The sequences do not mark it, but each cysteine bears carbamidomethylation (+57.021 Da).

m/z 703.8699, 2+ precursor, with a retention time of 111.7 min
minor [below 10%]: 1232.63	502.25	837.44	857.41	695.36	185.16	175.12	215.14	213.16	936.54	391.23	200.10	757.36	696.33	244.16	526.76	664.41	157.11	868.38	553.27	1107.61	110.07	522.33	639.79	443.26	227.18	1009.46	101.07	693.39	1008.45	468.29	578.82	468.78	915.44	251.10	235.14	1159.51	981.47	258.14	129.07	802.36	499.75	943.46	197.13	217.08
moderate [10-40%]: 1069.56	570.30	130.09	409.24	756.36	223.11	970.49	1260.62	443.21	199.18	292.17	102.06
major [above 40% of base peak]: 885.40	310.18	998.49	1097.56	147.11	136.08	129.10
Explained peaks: 101.07 is Imm-Q | 102.06 is Imm-E | 129.10 is y1-H2O | 130.09 is y1-NH3 | 136.08 is Imm-Y | 147.11 is y1 | 185.16 is internal IV-CO | 213.16 is internal IV | 292.17 is y2-H2O | 310.18 is y2 | 391.23 is y3-H2O | 409.24 is y3 | 443.21 is b8++ | 499.75 is b9++ | 522.33 is y4 | 553.27 is b5-NH3 | 570.30 is b5 | 695.36 is precursor-NH3++ | 756.36 is b7 | 837.44 is y7 | 857.41 is a8 | 868.38 is b8-NH3 | 885.40 is b8 | 970.49 is a9 | 981.47 is b9-NH3 | 998.49 is b9 | 1069.56 is a10 | 1097.56 is b10 | 1232.63 is a11 | 1260.62 is b11
Best hit: RQIGDGEEIVYK
Conf.: 0.99
Mods: none
Formula: C61H99N17O21
Theoretical neutral mass: 1405.7201 Da
Share of listed intensity explained: 79%
Cleavages seen: 6 of 11
Protein: Lamin-B2 (lmnb2, B3DFN3)
Order not shown by the fragments: R1-D5, G6-E7

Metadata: Source species: Danio rerio. Recorded for this sample: material: whole brain homogenate. Protease used: trypsin. Mass spectrometer used: Q Exactive.